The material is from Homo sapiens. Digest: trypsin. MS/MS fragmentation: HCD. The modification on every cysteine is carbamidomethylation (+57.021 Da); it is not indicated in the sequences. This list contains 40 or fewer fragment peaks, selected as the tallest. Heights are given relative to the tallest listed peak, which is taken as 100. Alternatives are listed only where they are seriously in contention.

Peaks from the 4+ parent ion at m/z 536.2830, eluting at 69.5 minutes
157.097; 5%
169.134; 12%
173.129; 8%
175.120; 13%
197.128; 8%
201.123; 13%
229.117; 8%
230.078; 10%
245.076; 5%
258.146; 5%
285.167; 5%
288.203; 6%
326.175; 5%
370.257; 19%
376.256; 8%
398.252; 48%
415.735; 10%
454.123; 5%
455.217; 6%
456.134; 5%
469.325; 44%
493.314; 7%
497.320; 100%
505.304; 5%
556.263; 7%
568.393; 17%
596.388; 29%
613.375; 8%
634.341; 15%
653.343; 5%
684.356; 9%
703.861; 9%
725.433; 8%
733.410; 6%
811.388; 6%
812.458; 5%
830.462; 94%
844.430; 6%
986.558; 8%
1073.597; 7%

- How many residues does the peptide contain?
  The peptide is 20 residues long.

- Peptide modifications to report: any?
  None.

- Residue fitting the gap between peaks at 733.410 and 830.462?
  Here the gap is 97.052, a match for proline (P) with its residue mass of 97.053.

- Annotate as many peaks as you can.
  157.097 -> GV internal | 169.134 -> VP-CO internal | 197.128 -> VP internal | 201.123 -> VE-CO internal | 229.117 -> VE internal | 230.078 -> DN internal | 245.076 -> ED internal | 285.167 -> b3 | 370.257 -> a4 | 376.256 -> y3 | 398.252 -> b4 | 415.735 -> y7^2 | 455.217 -> PVEE internal | 469.325 -> a5 | 497.320 -> b5 | 505.304 -> y4 | 556.263 -> PVEET internal | 568.393 -> a6 | 596.388 -> b6 | 634.341 -> y5 | 684.356 -> PVEETK internal | 725.433 -> b7 | 733.410 -> y6 | 812.458 -> y7-H2O | 830.462 -> y7 | 986.558 -> y9

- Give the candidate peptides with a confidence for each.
  RGALVVEDNDSGVPVEETKK
Match probability: 0.99

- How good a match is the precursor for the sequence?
  m/z calculated: 536.2814. Resulting error: +3.0 ppm.

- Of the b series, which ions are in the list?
  b3, b4, b5, b6 and b7.

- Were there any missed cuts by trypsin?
  It contains 2, located after R1 and K19.